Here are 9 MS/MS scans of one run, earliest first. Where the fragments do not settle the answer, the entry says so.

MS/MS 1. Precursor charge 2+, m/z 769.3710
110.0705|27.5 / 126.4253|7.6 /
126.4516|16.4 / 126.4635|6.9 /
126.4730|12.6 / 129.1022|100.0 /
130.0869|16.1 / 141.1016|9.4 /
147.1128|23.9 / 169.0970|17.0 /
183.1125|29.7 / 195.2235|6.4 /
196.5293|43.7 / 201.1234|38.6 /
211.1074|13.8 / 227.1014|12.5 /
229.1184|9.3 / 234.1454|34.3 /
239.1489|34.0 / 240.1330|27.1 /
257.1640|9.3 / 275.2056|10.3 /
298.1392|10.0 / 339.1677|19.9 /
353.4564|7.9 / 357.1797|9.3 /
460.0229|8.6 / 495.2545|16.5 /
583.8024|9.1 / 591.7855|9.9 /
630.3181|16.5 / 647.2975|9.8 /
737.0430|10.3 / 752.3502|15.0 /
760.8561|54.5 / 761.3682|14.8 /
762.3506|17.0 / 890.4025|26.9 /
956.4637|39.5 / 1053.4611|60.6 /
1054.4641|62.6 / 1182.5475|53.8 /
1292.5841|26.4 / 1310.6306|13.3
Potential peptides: not identified
Neutral mass: 1536.727 Da

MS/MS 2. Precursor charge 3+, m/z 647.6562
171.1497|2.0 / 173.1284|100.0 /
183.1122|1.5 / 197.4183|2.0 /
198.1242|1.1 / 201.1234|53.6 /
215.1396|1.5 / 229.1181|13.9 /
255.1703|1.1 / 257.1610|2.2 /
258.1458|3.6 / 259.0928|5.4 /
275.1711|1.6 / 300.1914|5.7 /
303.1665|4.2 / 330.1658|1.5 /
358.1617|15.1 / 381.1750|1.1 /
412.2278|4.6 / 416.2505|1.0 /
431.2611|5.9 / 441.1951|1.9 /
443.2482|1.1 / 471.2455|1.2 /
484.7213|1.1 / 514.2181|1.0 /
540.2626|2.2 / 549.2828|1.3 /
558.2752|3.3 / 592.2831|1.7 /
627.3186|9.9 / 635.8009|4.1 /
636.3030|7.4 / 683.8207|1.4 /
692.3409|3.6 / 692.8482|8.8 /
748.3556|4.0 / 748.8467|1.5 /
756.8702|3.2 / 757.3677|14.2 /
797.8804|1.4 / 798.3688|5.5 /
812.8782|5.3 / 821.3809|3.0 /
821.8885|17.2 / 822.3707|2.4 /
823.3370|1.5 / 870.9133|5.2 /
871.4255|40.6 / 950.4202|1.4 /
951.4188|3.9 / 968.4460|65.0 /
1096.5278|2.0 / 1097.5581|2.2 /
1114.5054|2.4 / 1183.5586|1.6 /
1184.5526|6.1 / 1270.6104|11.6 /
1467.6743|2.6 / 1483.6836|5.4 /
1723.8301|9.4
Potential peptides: unassigned
Neutral mass: 1939.947 Da

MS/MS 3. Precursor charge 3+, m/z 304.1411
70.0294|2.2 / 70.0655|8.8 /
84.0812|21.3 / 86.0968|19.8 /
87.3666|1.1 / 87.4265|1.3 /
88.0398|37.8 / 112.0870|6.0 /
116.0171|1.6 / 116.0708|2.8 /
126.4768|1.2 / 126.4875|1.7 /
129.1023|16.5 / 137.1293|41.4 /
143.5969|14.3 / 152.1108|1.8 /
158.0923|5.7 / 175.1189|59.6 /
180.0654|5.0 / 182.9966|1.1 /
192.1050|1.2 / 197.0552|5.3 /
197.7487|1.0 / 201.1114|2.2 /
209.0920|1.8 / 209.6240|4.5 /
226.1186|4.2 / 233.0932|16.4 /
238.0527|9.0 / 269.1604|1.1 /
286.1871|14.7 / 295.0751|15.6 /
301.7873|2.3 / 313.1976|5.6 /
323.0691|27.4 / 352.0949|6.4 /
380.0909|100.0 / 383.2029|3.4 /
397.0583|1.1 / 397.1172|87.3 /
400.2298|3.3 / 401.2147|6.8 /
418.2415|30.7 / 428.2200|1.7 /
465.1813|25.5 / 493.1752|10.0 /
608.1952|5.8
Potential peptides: unassigned
Neutral mass: 909.401 Da

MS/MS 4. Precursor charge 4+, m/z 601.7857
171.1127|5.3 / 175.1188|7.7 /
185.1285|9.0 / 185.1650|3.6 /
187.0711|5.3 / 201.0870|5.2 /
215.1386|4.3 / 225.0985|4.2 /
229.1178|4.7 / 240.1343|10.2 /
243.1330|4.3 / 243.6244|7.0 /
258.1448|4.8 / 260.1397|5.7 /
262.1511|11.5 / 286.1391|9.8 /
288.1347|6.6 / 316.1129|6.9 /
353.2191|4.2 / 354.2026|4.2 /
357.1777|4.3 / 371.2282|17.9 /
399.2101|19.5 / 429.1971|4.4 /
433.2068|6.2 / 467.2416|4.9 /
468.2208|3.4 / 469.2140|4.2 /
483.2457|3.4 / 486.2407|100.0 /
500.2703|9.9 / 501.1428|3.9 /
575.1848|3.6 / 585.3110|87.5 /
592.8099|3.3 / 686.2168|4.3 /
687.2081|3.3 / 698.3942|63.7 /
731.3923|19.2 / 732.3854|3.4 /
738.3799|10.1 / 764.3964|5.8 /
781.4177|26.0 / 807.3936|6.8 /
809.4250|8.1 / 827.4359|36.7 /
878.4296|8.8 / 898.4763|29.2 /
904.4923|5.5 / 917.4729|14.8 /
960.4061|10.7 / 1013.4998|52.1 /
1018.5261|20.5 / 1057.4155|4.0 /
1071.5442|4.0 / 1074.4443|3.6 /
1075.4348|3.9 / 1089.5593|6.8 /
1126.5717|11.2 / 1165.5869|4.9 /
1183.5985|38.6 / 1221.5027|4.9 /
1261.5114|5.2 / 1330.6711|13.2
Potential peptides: unassigned
Neutral mass: 2403.114 Da

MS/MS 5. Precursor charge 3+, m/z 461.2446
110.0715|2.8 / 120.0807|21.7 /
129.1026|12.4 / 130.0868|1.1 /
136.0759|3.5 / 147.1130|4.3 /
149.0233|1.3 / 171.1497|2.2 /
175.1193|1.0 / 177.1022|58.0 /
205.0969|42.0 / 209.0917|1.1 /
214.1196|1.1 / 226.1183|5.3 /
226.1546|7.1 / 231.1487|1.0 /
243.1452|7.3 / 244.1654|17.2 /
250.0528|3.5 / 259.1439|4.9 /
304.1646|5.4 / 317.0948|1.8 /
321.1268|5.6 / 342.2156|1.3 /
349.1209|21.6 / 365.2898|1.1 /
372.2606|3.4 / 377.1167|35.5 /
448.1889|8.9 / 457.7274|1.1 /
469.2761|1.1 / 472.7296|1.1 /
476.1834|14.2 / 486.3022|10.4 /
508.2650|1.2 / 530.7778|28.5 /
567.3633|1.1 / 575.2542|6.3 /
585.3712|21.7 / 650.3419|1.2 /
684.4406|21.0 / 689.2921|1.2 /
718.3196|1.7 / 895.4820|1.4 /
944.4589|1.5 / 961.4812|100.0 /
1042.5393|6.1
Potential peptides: none found
Neutral mass: 1380.712 Da

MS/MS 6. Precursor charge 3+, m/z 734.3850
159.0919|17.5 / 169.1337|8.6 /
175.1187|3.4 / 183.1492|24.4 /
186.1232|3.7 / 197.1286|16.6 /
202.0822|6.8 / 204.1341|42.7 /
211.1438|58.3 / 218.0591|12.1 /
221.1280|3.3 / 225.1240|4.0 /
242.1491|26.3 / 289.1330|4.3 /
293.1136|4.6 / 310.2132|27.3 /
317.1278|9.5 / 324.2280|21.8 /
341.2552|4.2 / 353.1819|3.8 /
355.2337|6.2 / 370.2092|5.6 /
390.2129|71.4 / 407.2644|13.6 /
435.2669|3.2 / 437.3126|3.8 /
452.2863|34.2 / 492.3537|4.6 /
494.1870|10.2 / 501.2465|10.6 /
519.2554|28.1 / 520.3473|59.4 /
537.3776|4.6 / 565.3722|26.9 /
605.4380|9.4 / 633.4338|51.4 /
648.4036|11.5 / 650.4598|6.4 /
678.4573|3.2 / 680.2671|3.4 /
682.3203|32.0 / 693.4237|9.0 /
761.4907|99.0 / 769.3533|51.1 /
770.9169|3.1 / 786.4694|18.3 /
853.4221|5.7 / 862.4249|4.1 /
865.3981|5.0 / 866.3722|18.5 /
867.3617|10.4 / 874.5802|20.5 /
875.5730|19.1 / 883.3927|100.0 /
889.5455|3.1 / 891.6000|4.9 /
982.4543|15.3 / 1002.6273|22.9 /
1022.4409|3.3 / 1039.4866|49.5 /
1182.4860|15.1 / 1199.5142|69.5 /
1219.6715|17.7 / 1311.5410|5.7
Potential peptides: unidentified
Neutral mass: 2200.133 Da

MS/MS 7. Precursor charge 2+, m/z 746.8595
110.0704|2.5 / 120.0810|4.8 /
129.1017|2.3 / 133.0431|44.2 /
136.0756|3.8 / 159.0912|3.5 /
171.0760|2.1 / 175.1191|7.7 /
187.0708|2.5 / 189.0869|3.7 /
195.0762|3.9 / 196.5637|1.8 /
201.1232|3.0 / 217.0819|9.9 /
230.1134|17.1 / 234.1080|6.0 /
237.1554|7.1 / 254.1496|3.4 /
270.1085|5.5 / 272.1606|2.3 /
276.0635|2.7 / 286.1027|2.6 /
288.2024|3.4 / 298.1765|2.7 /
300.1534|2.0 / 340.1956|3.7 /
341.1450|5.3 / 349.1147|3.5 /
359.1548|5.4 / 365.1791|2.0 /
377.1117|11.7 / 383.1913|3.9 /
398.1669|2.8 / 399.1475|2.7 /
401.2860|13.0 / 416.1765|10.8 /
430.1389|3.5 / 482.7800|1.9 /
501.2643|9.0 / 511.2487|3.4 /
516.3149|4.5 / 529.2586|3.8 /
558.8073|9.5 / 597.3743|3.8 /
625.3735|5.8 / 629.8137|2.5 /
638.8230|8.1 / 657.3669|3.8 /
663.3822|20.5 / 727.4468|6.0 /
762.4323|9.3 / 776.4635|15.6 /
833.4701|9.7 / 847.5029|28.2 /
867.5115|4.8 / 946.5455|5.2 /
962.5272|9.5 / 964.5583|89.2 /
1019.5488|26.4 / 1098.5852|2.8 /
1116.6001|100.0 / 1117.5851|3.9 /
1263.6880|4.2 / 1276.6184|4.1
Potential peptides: no confident match
Neutral mass: 1491.704 Da

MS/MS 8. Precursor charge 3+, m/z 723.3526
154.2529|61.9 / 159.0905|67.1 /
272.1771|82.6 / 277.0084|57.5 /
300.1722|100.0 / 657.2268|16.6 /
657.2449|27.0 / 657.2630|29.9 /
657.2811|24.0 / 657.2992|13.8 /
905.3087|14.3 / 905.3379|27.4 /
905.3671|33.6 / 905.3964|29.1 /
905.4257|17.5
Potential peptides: none found
Neutral mass: 2167.036 Da

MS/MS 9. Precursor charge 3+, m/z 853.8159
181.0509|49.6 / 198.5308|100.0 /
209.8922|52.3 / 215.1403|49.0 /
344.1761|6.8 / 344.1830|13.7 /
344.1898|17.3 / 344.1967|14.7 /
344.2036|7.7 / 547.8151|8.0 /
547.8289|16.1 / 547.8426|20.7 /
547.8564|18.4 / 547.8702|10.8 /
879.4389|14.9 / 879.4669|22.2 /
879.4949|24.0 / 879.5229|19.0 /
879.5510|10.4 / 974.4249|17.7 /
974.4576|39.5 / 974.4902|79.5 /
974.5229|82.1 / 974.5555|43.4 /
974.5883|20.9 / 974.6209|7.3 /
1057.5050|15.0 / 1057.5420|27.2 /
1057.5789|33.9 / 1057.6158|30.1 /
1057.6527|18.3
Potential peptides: no peptide assigned
Neutral mass: 2558.426 Da

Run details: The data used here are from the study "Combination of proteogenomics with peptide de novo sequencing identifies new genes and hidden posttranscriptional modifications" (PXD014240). Sample species: Sordaria macrospora. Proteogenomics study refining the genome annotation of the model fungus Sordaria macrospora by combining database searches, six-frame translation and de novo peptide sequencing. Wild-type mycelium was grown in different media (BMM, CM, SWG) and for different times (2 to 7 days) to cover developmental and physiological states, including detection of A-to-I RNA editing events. Experimental condition: strain: R19027 (wild type); genotype: wild type; genome: PRJNA391581; material: mycelium; time: 7 days; medium: BMM liquid medium; method: trypsin digestion, pH 8. Protein cleavage by trypsin.